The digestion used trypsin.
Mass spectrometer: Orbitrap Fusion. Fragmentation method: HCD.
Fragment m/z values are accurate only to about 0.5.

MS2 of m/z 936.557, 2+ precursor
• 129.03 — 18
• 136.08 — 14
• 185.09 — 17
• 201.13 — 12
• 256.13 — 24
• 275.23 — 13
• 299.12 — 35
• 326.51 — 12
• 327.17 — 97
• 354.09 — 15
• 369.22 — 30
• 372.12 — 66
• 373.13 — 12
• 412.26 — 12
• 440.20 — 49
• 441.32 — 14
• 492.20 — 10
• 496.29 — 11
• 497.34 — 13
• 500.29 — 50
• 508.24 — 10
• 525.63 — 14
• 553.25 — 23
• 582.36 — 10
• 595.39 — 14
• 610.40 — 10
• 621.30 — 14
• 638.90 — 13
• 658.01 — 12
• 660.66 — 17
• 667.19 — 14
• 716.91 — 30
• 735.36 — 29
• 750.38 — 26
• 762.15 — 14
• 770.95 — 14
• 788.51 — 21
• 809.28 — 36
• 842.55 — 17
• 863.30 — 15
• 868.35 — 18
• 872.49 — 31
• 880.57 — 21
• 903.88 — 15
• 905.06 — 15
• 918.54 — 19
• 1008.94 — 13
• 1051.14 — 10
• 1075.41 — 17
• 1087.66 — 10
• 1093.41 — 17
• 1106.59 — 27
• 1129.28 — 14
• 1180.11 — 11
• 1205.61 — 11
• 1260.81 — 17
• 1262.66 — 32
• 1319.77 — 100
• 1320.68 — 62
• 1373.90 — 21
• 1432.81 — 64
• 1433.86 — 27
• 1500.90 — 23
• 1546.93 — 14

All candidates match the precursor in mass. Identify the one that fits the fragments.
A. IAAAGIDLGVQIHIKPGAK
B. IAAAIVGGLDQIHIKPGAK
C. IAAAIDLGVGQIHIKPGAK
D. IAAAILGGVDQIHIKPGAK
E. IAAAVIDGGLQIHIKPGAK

D, peptide IAAAILGGVDQIHIKPGAK.

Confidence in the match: very high, 99%
Matched peaks:
275.23 y3
372.12 y4
500.29 y5
750.38 y7
496.29 y9^2
1106.59 y10
1205.61 y11
1262.66 y12
1319.77 y13
1432.81 y14
716.91 y14^2
809.28 y16^2
185.09 b2
256.13 b3
327.17 b4
440.20 b5
553.25 b6
610.40 b7
1500.90 b15
129.03 y1-18
201.13 y2-17
354.09 y4-18
595.39 y6-18
299.12 a4
412.26 a5
582.36 a7
373.13 y4 iso1
441.32 b5 iso1
1320.68 y13 iso1
1433.86 y14 iso1